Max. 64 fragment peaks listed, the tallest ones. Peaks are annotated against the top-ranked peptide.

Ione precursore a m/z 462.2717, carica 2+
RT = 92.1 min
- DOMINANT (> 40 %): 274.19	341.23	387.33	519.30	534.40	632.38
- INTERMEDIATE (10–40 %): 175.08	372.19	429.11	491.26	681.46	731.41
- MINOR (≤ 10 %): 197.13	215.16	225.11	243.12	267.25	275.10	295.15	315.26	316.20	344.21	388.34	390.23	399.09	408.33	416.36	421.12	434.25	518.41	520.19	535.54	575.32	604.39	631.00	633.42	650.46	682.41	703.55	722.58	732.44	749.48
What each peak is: 175.08 y1, 215.16 a2, 225.11 b2-H2O, 243.12 b2, 274.19 y2, 341.23 y5++, 372.19 b3-H2O, 387.33 y3, 388.34 y3 M+1, 390.23 b3, 519.30 b4-H2O, 520.19 b4-H2O M+1, 534.40 y4, 535.54 y4 M+1, 632.38 b5-H2O, 633.42 b5-H2O M+1, 681.46 y5, 682.41 y5 M+1, 731.41 b6-H2O, 749.48 b6
Interpretation: ELFFLVR
How sure: 99%
PTMs: none
Formula: C46H70N10O10
Theoretical neutral mass: 922.5276 Da
Precursor mass error: +1.3 ppm
Bonds covered: 5 of 6
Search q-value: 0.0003
Organism: Mesomycoplasma hyopneumoniae
Precursor neutral mass: 922.529 Da

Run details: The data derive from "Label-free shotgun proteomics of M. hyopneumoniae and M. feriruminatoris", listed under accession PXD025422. The study covers Mesomycoplasma hyopneumoniae 232 and Mycoplasma feriruminatoris. Whole-proteome label-free shotgun comparison of a slow-growing mycoplasma (M. hyopneumoniae) and a fast-growing one (M. feriruminatoris) to study proteome features linked to growth rate. Cells of each species were grown in their own medium, lysed with urea or SDS buffer, with two biological replicates per condition and species. Recorded for this sample: strain: 232; material: cells; medium: Hayflick medium without glucose with 0.5% sodium pyruvate; time: 48 h growth. The proteins had been digested by trypsin. Which instrument and fragmentation? LTQ Orbitrap Velos and CID. Low-resolution MS/MS; allow 0.5 m/z on fragment masses.